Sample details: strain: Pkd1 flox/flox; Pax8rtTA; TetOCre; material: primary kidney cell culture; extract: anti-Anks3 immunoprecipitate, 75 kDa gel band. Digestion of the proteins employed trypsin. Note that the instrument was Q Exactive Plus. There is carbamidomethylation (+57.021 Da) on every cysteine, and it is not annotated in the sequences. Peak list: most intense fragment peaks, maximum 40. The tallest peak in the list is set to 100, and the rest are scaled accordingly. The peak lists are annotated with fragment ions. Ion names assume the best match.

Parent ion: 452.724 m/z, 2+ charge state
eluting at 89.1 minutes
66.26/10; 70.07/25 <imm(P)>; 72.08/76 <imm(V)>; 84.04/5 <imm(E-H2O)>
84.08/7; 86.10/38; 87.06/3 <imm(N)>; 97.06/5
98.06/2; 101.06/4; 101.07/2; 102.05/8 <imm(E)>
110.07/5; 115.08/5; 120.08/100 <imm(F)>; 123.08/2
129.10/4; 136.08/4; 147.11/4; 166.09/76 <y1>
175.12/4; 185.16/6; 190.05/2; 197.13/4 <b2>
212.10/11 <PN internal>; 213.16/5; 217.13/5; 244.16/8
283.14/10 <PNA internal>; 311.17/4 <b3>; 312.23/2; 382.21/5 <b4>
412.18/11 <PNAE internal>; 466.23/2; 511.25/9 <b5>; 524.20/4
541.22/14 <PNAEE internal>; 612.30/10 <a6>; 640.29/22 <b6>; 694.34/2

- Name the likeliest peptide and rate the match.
  VPNAEEVF - confident